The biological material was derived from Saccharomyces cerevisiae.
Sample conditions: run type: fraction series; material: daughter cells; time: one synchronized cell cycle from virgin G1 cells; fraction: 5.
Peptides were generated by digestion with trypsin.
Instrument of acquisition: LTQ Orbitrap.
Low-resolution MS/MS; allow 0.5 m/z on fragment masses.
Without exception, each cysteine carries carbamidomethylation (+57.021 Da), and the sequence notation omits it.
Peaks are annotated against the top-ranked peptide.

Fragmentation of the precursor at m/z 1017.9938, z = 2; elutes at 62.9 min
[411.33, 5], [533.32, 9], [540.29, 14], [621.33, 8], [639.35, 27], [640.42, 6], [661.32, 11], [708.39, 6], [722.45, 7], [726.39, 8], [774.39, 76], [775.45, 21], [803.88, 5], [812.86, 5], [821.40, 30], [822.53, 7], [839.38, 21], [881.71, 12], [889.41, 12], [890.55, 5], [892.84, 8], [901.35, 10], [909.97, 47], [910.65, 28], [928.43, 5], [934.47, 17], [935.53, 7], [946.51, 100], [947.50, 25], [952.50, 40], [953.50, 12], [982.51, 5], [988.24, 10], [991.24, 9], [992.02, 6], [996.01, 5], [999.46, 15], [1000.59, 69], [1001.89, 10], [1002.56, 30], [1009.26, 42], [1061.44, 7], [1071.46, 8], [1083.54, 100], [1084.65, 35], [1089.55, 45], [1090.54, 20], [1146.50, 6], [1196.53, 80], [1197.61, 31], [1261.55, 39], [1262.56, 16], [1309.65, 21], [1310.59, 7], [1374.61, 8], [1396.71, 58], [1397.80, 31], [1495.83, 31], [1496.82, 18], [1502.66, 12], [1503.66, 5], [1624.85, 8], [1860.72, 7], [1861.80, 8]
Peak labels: 946.51 y8, 1083.54 y9, 1196.53 y10, 774.39 y6, 1396.71 y12, 909.97 y16²⁺, 1089.55 b10, 1009.26 precursor-H2O²⁺, 952.50 b9, 1261.55 b12, 1084.65 y9 iso1, 1197.61 y10 iso1, 1397.80 y12 iso1, 1495.83 y13, 821.40 b8-H2O, 639.35 b6, 947.50 y8 iso1, 839.38 b8, 775.45 y6 iso1, 1309.65 y11, 1090.54 b10 iso1, 1496.82 y13 iso1, 934.47 b9-H2O, 1262.56 b12 iso1, 540.29 b5, 953.50 b9 iso1, 889.41 y7, 1502.66 b14, 881.71 y15²⁺, 661.32 y5, 533.32 y4, 1624.85 y14, 1374.61 b13, 726.39 b7, 621.33 b6-H2O, 1071.46 b10-H2O, 1310.59 y11 iso1, 935.53 b9-H2O iso1, 1061.44 a10, 822.53 b8-H2O iso1, 1146.50 b11, 708.39 b7-H2O, 640.42 b6 iso1, 890.55 y7 iso1, 803.88 y14-H2O²⁺, 1503.66 b14 iso1, 411.33 b4, 812.86 y14²⁺, 928.43 y8-H2O
Putative IDs:
1. SEGHEVSILHGDLQTQER (99%)
Chemical formula: C84H135N27O32
Monoisotopic mass: 2033.9766 Da
Error: -1.8 ppm
Share of listed intensity explained: 84%
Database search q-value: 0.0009
Source protein: ATP-dependent RNA helicase DBP5 (DBP5, P20449)
Organism: Saccharomyces cerevisiae